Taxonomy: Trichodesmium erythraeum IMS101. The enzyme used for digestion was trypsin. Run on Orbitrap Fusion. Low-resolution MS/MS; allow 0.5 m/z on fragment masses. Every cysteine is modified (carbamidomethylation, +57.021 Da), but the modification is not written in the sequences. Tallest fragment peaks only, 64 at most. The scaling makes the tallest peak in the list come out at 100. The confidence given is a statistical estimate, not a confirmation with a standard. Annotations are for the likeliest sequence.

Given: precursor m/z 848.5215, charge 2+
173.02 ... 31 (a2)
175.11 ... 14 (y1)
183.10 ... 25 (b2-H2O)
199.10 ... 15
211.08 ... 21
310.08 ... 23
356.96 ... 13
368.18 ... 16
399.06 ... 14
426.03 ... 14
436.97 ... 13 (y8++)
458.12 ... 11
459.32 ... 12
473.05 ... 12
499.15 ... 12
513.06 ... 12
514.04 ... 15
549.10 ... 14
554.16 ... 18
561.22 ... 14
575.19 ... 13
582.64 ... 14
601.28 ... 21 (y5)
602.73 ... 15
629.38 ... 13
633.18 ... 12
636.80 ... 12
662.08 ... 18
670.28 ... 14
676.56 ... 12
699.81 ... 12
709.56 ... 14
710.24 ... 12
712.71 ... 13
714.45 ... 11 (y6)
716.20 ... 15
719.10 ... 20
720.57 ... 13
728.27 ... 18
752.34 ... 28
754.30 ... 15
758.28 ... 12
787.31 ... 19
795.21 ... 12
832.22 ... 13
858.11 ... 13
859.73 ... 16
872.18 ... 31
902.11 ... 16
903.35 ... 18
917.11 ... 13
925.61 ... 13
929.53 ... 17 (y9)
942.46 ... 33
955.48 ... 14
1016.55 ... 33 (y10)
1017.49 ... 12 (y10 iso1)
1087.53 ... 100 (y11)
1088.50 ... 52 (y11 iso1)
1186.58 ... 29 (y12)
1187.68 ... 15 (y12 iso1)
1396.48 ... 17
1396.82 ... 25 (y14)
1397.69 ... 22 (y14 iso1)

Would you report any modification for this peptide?
No, nothing to report.

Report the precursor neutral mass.
Taking the proton mass 1.00728 off the m/z and then multiplying by 2 gives 1695.028 Da.

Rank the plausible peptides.
SIVPLVASGGTLLVITR
Assignment confidence: very high